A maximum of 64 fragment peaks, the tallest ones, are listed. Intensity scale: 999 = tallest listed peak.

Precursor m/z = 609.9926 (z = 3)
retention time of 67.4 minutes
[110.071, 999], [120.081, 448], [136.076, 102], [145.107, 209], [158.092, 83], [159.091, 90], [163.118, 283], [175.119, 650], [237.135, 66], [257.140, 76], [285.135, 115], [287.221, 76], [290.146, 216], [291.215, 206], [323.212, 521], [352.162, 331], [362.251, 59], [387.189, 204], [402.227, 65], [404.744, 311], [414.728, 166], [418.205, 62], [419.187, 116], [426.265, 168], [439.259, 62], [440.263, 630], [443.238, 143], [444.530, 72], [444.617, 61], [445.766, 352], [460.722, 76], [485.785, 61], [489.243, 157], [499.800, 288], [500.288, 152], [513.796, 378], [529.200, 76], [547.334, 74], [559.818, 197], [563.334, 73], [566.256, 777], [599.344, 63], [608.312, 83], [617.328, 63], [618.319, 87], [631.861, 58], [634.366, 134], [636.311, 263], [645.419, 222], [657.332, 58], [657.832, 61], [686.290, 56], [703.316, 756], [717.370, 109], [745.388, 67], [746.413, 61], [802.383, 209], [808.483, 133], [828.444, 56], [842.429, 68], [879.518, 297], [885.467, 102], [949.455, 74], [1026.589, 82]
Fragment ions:
175.119 → y1 +R
290.146 → y2 +D
419.187 → y3 +E
566.256 → y4 +F
703.316 → y5 +H
352.162 → y5 2+
802.383 → y6 +V
949.455 → y7 +F
645.419 → b3 +[iTRAQ4plex]-LK[iTRAQ4plex]D
323.212 → b3 2+
808.483 → b4 +Y
404.744 → b4 2+
879.518 → b5 +A
440.263 → b5 2+
1026.589 → b6 +F
513.796 → b6 2+
563.334 → b7 2+ +V
631.861 → b8 2+ +H
158.092 → y1-NH3
686.290 → y5-NH3
237.135 → internal VH
257.140 → internal HF-CO
285.135 → internal HF
529.200 → internal HFED
110.071 → Imm-H
120.081 → Imm-F
136.076 → Imm-Y
Potential peptides: {"[iTRAQ4plex]-LK[iTRAQ4plex]DYAFVHFEDR": 0.99}
Chemical formula: C80[13C]6H126N20[15N]2O22 | Theoretical neutral mass: 1826.9559 Da | Precursor error: +0.0 ppm | Intensity explained: 63% | Bond coverage: 9 of 11 | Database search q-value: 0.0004 | From protein: Heterogeneous nuclear ribonucleoprotein R (HNRNPR, O43390) | Residues: 373-384 | Organism: Homo sapiens | Measured neutral mass: 1826.956 Da | Stretches of unproven order: L1-D3

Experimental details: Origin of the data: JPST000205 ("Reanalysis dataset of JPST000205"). Origin (species): Homo sapiens. Sample details: strain: HCT116; material: cells; health: colorectal cancer; itraq mix: metastatic clone (116, 117) vs non-metastatic parent clone (114, 115). Digestion was done with trypsin. Instrument used: LTQ Orbitrap Velos.